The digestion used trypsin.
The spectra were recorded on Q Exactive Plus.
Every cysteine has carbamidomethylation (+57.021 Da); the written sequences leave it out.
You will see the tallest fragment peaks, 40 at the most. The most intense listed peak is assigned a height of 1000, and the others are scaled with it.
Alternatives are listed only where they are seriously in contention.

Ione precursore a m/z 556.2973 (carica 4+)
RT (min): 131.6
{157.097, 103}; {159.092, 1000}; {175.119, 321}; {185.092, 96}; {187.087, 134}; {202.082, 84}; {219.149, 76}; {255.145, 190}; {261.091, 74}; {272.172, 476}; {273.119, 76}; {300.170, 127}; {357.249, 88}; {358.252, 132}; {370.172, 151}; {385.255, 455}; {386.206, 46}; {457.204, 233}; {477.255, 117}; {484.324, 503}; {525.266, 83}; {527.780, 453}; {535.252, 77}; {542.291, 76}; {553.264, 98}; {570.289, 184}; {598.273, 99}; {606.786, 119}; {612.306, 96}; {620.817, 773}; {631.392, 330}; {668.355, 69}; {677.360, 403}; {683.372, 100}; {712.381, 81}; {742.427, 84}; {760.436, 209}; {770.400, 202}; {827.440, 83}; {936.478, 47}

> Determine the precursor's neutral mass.
By the relation M = (m/z − 1.00728) × 4, M is 2221.160 Da.

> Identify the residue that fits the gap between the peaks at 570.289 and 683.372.
Peak-to-peak difference 113.083; matches leucine or isoleucine (L/I), residue mass 113.084.

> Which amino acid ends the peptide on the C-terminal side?
It is arginine (R).

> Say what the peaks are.
y1 (175.119), y8(2+) (477.255), y9(2+) (527.780), y10(2+) (620.817), y11(2+) (677.360), y12(2+) (770.400), y18(3+) (712.381), b2 (185.092), b5 (457.204), b6 (570.289), b7 (683.372), y8-NH3 (936.478), y10-NH3(2+) (612.306), y11-H2O(2+) (668.355), b6-NH3 (553.264), a2 (157.097), a6 (542.291), internal SN (202.082), internal LW (300.170), internal PSNA (370.172), internal SNAI (386.206), imm(W) (159.092)

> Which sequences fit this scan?
SPSNAILWLWTSHNRVNAR
Confidence: firm, 99%
Other contenders: none
Probably co-isolated: QSGVKEEHSFTVMEFVLPR, charge 4, m/z 555.78; its peaks: y2 (272.172), b3 (273.119), y3 (385.255), y4 (484.324), y5 (631.392), y6 (760.436)